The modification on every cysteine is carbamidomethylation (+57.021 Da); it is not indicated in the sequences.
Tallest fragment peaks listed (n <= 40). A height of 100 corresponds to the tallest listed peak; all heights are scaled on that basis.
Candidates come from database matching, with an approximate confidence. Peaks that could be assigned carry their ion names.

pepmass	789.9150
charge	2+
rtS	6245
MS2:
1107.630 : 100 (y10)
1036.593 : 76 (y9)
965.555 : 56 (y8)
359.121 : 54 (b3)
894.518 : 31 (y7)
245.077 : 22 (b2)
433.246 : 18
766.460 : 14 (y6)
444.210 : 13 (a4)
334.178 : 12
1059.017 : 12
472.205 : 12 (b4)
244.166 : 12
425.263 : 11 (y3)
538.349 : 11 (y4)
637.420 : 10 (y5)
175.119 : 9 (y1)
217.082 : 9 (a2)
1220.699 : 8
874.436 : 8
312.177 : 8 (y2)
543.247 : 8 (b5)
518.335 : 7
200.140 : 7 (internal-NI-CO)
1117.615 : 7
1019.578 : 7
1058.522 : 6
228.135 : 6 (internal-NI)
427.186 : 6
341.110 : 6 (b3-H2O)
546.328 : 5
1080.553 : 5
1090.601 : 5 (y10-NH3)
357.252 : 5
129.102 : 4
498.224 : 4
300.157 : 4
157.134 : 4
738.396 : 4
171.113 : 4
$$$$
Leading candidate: DENIAAAQEVLLHR
Probability: 99%
Calculated mass: 1577.8162 Da; Intensity explained: 77%; Bond coverage: 12 of 13; Taxon: Caenorhabditis elegans; Precursor neutral mass: 1577.815 Da; Residues whose order the peaks leave open: D1-E2

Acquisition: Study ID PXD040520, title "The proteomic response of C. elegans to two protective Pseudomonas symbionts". This one is from Caenorhabditis elegans. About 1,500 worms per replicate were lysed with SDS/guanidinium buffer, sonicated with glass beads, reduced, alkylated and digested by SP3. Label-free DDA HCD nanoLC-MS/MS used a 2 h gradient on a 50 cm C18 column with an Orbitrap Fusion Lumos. Recorded for this sample: material: whole body; genotype: wild type; treatment: Escherichia coli OP50 (control); time: 12 h post L4 (young adult); medium: peptone-free medium plates. Proteolytic enzyme: trypsin. Note that the data were acquired on Orbitrap Fusion Lumos with HCD fragmentation.